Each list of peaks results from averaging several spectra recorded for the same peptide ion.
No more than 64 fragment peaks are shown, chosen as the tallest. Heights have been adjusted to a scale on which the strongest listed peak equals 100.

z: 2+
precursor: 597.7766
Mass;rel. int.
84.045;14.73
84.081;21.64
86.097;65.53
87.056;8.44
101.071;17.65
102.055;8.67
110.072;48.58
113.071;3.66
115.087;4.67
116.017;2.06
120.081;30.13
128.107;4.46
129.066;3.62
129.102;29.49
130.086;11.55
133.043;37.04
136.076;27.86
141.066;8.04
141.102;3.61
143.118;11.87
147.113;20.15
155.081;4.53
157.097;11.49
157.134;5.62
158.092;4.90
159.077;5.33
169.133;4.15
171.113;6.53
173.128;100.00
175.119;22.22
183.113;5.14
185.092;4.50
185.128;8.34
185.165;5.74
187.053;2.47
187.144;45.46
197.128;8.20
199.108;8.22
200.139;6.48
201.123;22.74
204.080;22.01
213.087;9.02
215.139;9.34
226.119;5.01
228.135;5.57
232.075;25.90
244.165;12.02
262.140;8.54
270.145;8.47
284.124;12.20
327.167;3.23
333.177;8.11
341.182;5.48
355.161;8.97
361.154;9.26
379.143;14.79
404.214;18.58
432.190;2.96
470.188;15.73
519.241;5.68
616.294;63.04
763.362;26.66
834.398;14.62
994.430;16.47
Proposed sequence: SIC[Carbamidomethyl]AFPDAADK
Reliability: very strong
Modifications: carbamidomethylation on C3; Formula: C51H79N13O18S; Explained intensity: 63%; Backbone bonds with an ion: 9 of 10; Source protein: Protein/nucleic acid deglycase 1 (hchA, P31658); Location: 205-215; Order taken from the database: S1-I2
Annotation: 173.128 a2; 86.097 immonium L/I; 616.294 y6; 133.043 immonium C(cam); 120.081 immonium F; 129.102 y1-H2O; 763.362 y7; 232.075 int C[Carbamidomethyl]A; 201.123 b2; 204.080 int C[Carbamidomethyl]A-CO; 84.081 immonium K-NH3; 147.113 y1; 404.214 y4; 994.430 y9; 470.188 int PDAAD; 379.143 int C[Carbamidomethyl]AF; 834.398 y8; 284.124 int PDA; 130.086 y1-NH3; 361.154 b3; 213.087 int PD; 355.161 int PDAA; 262.140 y2; 333.177 y3; 519.241 y5; 183.113 b2-H2O; 185.092 int PD-CO; 432.190 b4

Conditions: Taxon: Escherichia coli. Tandem mass spectra were obtained by HCD.